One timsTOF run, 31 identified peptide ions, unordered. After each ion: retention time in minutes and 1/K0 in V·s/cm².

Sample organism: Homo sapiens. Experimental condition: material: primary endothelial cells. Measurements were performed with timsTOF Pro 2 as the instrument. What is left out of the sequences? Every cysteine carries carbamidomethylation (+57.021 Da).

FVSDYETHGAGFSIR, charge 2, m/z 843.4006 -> 1/K0 1.087, RT 28.9 min
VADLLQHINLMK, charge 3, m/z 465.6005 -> 1/K0 0.810, RT 45.4 min
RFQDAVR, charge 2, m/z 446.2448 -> 1/K0 0.798, RT 8.4 min
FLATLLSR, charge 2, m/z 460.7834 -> 1/K0 0.819, RT 40.0 min
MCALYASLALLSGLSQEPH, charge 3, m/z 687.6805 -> 1/K0 1.004, RT 62.4 min
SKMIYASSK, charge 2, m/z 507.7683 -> 1/K0 0.841, RT 8.3 min
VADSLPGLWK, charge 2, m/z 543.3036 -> 1/K0 0.858, RT 40.4 min
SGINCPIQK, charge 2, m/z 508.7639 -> 1/K0 0.834, RT 12.2 min
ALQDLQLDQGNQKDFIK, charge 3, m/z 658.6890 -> 1/K0 0.929, RT 33.4 min
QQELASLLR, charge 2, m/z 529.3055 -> 1/K0 0.881, RT 33.6 min
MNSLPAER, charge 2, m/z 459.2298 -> 1/K0 0.802, RT 11.6 min
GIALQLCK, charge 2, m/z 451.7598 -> 1/K0 0.808, RT 27.0 min
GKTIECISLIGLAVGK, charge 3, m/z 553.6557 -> 1/K0 0.833, RT 49.6 min
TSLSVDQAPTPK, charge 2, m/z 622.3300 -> 1/K0 0.908, RT 17.8 min
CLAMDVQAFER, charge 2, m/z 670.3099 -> 1/K0 0.946, RT 38.5 min
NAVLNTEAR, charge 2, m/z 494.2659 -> 1/K0 0.863, RT 11.1 min
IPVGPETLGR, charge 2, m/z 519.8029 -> 1/K0 0.845, RT 24.8 min
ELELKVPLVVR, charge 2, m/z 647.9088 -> 1/K0 0.963, RT 47.1 min
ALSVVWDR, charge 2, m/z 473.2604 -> 1/K0 0.820, RT 31.2 min
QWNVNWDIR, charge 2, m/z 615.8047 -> 1/K0 0.930, RT 41.2 min
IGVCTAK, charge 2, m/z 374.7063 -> 1/K0 0.736, RT 9.2 min
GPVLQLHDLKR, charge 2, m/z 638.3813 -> 1/K0 0.974, RT 20.4 min
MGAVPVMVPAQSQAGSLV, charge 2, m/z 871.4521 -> 1/K0 1.088, RT 53.1 min
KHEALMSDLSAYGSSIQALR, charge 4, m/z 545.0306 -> 1/K0 0.871, RT 42.9 min
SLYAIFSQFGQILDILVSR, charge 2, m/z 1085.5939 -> 1/K0 1.246, RT 64.5 min
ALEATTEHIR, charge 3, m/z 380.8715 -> 1/K0 0.736, RT 11.6 min
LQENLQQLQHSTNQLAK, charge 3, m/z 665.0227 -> 1/K0 0.931, RT 25.1 min
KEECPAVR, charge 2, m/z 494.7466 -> 1/K0 0.792, RT 6.3 min
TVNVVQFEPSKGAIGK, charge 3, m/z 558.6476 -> 1/K0 0.870, RT 29.2 min
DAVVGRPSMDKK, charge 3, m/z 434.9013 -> 1/K0 0.730, RT 8.8 min
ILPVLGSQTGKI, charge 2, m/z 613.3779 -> 1/K0 0.922, RT 41.3 min